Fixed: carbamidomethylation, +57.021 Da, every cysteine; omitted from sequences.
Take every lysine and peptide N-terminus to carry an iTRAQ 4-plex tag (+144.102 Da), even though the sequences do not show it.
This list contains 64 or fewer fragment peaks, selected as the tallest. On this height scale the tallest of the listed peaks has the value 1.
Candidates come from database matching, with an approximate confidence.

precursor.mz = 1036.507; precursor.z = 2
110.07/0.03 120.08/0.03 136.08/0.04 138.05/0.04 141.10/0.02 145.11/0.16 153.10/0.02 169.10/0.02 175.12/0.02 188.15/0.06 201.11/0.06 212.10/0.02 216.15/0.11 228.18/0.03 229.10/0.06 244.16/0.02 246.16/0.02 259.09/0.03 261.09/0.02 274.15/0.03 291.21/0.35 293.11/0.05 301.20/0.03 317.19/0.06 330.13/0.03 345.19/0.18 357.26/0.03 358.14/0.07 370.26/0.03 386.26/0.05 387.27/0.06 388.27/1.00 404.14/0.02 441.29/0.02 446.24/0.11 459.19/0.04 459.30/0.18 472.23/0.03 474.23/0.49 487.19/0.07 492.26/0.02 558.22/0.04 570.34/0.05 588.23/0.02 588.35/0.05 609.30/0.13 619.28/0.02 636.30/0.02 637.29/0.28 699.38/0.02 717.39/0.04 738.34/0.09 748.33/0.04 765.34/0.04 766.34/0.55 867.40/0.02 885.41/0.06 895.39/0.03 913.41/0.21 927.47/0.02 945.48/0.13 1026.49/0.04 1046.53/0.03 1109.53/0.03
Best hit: AEEYEFLTPMEEAPK
Est. probability: 99%
PTMs: only the fixed ones
Matched intensity: 90%
Cleavages seen: 13 of 14
Protein: Rho GDP-dissociation inhibitor 1 (Arhgdia, Q99PT1)
Residues: 153-167
Species: Mus musculus
Neutral mass: 2070.999 Da
Fragment annotation:
- 388.27: y2
- 766.34: b5
- 474.23: b3
- 291.21: y1
- 637.29: b4
- 913.41: b6
- 345.19: b2
- 459.30: y3
- 145.11: tag ion
- 609.30: a4
- 945.48: y7
- 446.24: a3
- 216.15: b1
- 738.34: a5
- 358.14: internal PME
- 487.19: internal PMEE
- 229.10: internal PM
- 188.15: a1
- 885.41: a6
- 317.19: a2
- 201.11: internal PM-CO
- 588.35: y4
- 293.11: internal EY
- 570.34: y4-H2O
- 459.19: internal TPME
- 558.22: internal PMEEA
- 136.08: imm Y
- 748.33: b5-H2O
- 1026.49: b7
- 717.39: y5
- 370.26: y2-H2O
- 1046.53: y8
- 330.13: internal EEA
- 120.08: imm F
- 259.09: internal EE
- 895.39: b6-H2O
- 1109.53: b8-H2O
- 141.10: internal AP-CO
- 441.29: y3-H2O
- 169.10: internal AP
- 619.28: b4-H2O
- 927.47: y7-H2O
- 261.09: internal ME
- 699.38: y5-H2O

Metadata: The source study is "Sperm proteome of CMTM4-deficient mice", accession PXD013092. The sample material stems from Mus musculus. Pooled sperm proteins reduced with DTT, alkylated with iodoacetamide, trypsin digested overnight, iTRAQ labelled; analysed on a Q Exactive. The digest was prepared with trypsin. Acquired on Q Exactive.